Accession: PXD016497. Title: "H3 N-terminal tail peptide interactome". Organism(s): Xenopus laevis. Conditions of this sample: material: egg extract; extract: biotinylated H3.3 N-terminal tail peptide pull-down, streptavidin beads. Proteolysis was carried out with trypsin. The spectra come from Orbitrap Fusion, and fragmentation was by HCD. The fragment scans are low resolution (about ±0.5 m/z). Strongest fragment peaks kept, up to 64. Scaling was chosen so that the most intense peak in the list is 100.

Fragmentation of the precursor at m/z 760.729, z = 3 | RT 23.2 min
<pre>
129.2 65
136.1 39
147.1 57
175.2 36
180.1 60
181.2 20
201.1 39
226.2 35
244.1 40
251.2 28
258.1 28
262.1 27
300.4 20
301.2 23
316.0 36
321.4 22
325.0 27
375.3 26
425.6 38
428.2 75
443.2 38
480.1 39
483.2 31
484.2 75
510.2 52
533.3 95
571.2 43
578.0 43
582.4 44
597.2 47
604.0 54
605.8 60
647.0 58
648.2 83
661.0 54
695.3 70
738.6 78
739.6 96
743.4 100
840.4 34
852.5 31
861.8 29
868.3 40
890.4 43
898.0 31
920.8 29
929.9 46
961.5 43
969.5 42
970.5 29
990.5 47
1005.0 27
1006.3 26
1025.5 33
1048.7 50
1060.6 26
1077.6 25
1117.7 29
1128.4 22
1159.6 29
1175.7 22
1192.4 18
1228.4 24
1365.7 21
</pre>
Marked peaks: 147.1 (y1+), 582.4 (y6+), 1025.5 (y10+), 861.8 (y17++), 961.5 (y19++), 1005.0 (y20++), 1048.7 (y21++), 129.2 (y1-H2O+), 244.1 (a3+)
Likeliest peptide: IASSEASGPVEVQDKAEPAPAVK (90%)
Chemical formula: C98H162N26O36 | Monoisotopic mass: 2279.1645 Da